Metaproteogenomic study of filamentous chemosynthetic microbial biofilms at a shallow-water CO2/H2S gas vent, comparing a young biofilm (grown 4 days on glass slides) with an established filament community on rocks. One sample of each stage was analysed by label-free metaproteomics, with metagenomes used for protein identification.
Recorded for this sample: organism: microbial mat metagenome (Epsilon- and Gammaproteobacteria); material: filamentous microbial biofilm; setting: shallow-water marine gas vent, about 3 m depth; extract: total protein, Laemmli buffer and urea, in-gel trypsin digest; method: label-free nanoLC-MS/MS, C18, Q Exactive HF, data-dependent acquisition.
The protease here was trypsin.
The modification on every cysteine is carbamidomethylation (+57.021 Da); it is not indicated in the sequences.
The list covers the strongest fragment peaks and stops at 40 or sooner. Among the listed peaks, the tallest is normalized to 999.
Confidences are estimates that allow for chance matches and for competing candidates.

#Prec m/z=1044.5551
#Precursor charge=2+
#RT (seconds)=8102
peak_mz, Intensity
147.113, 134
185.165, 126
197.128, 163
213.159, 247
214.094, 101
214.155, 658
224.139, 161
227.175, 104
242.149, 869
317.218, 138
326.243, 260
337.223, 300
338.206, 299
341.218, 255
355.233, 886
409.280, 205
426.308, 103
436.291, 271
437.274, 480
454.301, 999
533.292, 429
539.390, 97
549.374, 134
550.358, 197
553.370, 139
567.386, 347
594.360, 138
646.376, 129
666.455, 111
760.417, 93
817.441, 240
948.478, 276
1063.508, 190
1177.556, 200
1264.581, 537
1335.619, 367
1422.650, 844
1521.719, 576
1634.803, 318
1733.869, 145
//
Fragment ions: 147.113 = y1 | 317.218 = y3 | 533.292 = y5 | 646.376 = y6 | 760.417 = y7 | 817.441 = y8 | 948.478 = y9 | 1063.508 = y10 | 1177.556 = y11 | 1264.581 = y12 | 1335.619 = y13 | 1422.650 = y14 | 1521.719 = y15 | 1634.803 = y16 | 1733.869 = y17 | 242.149 = b2 | 355.233 = b3 | 454.301 = b4 | 567.386 = b5 | 666.455 = b6 | 224.139 = b2-H2O | 337.223 = b3-H2O | 338.206 = b3-NH3 | 436.291 = b4-H2O | 437.274 = b4-NH3 | 549.374 = b5-H2O | 550.358 = b5-NH3 | 214.155 = a2 | 426.308 = a4 | 539.390 = a5 | 185.165 = internal-IV-CO | 213.159 = internal-IV | 227.175 = internal-II | 326.243 = internal-IIV
Assignment: QIIVIVSASNDMGNISEAVK
How sure: 99%
Could also be: none found
Intensity explained: 92% | Bond coverage: 16 of 19 | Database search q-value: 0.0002 | Measured neutral mass: 2087.096 Da | Order not shown by the fragments: Q1-I2, S16-E17, A18-V19